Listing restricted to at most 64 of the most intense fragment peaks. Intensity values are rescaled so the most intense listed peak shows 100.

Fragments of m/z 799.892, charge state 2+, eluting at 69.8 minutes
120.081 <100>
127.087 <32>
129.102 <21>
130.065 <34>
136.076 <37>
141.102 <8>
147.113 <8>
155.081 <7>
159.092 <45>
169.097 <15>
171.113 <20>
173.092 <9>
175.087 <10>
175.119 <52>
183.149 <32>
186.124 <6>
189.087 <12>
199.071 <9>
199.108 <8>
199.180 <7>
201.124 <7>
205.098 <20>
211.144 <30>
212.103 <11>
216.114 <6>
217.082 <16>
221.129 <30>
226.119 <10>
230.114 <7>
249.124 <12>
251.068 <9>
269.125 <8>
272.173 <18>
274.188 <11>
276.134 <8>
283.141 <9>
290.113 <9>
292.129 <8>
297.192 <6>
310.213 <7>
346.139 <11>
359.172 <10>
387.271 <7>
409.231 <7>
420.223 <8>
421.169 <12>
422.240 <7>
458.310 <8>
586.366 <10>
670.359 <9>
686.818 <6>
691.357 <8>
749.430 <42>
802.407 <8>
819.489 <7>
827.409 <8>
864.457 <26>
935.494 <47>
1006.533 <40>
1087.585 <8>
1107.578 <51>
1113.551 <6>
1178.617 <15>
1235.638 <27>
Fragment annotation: 175.12 (y(1) +R) | 274.19 (y(2) +V) | 387.27 (y(3) +L) | 458.31 (y(4) +A) | 586.37 (y(5) +Q) | 749.43 (y(6) +Y) | 864.46 (y(7) +D) | 935.49 (y(8) +A) | 1006.53 (y(9) +A) | 1107.58 (y(10) +T) | 1178.62 (y(11) +A) | 1235.64 (y(12) +G) | 217.08 (b(2) +DT) | 421.17 (b(4) +FG) | 199.07 (b(2)-H2O) | 346.14 (b(3)-H2O) | 189.09 (a(2)) | 155.08 (internal AT-H2O) | 173.09 (internal AT) | 205.10 (internal FG) | 212.10 (internal GAT-H2O) | 221.13 (internal TF-CO) | 230.11 (internal GAT) | 249.12 (internal TF) | 276.13 (internal FGA) | 292.13 (internal YQ) | 120.08 (F immonium) | 136.08 (Y immonium)
Ranking: {"DTFGATAADYQALVR": "confident, 99%"}
Molecular formula: C70H107N19O24; Theoretical neutral mass: 1597.7736 Da; Intensity explained: 59%; Cleavages seen: 13 of 14; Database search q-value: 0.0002; Protein match: F-box domain-containing protein (PTSG_11578, F2TW73); Residues: 422-436; Taxon: Salpingoeca rosetta; Precursor neutral mass: 1597.769 Da; Residues the ladder does not order: D1-T2

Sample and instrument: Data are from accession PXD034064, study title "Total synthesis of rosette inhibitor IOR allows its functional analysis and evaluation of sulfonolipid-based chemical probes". Peptides were produced with trypsin as the protease.